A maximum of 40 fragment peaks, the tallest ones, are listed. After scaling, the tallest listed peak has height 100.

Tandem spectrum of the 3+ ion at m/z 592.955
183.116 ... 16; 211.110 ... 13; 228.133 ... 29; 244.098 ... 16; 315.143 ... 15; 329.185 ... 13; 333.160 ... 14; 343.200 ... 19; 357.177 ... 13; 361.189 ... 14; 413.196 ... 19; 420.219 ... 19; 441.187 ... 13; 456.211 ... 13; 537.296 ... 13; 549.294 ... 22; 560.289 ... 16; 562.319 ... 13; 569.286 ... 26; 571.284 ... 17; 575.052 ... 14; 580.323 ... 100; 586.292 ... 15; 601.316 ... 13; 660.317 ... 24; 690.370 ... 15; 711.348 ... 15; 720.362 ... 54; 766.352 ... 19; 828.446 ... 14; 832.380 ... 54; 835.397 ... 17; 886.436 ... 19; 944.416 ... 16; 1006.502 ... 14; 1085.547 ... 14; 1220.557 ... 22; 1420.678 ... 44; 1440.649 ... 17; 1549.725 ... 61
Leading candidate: INETVNDRDGGSVSGTR [99%]
PTMs: none; Formula: C69H117N25O30; Backbone bonds with an ion: 8 of 16; Precursor neutral mass: 1775.843 Da; Residues the ladder does not order: N6-R8, G10-V13, S14-R17
Marked peaks: {"420.22": "y(4)", "720.36": "y(8)", "835.40": "y(9)", "1220.56": "y(12)", "660.32": "y(13)²⁺", "1420.68": "y(14)", "1549.73": "y(15)", "832.38": "y(16)²⁺", "228.13": "b(2)", "357.18": "b(3)", "766.35": "y(15)-H2O²⁺", "211.11": "b(2)-NH3", "329.19": "a(3)"}

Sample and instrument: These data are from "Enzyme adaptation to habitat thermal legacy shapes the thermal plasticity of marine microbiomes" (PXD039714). Sample conditions: organism: marine sediment microbial community; material: marine sediment proteome. The proteins underwent trypsin digestion. Spectra were acquired on TripleTOF 5600.